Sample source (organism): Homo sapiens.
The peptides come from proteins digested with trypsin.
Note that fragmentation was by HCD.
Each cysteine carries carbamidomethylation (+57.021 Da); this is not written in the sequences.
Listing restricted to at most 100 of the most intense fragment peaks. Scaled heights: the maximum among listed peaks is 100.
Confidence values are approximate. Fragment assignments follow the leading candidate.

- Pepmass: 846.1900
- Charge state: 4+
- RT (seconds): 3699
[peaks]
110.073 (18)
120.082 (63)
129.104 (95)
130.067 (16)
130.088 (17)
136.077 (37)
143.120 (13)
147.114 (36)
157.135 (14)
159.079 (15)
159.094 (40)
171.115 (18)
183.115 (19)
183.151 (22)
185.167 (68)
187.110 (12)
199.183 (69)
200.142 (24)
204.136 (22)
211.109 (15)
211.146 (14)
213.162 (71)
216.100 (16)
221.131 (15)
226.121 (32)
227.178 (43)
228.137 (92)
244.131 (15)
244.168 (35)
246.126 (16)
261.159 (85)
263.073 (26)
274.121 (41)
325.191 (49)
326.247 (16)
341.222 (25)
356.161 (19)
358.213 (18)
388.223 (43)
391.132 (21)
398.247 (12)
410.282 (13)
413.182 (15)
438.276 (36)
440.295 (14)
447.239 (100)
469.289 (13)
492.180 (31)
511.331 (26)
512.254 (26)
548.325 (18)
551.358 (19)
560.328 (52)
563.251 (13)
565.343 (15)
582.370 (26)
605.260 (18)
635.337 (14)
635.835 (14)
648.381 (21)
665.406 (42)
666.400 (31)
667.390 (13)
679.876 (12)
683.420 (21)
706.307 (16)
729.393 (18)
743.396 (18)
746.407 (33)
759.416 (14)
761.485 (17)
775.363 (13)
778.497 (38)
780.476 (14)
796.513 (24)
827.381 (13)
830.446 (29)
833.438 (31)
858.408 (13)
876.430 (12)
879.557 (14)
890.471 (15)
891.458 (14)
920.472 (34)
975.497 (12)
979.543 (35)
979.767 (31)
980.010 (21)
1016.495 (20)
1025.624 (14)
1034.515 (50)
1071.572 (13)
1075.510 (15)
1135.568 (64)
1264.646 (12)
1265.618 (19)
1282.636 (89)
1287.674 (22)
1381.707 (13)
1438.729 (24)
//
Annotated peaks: 147.114 y1; 261.159 y2; 447.239 y3; 560.328 y4; 746.407 y5; 833.438 y6; 920.472 y7; 1034.515 y8; 1135.568 y9; 1282.636 y10; 1381.707 y11; 1438.729 y12; 213.162 b2; 326.247 b3; 440.295 b4; 511.331 b5; 582.370 b6; 683.420 b7; 1287.674 b13; 129.104 y1-H2O; 130.088 y1-NH3; 244.131 y2-NH3; 1265.618 y10-NH3; 565.343 b6-NH3; 665.406 b7-H2O; 778.497 b8-H2O; 185.167 a2; 143.120 int. VA-CO; 159.079 int. TG; 171.115 int. VA; 199.183 int. IL-CO; 200.142 int. LN-CO; 216.100 int. TN; 227.178 int. IL; 228.137 int. LN; 246.126 int. SW-CO; 263.073 int. M(ox)D; 274.121 int. SW; 341.222 int. ILN; 391.132 int. GAM(ox)D; 120.082 Imm-F; 159.094 Imm-W
Proposed sequence: VILNAATLTGAM(ox)DVALGSGATGVFTNSSWLWNK
ID confidence: 0.99
Could also be: nothing close
Chemical formula: C151H237N39O47S | Error: +6.9 ppm | Bond coverage: 19 of 32 | Protein: Cytosol aminopeptidase (LAP3, P28838) | Taxon: Homo sapiens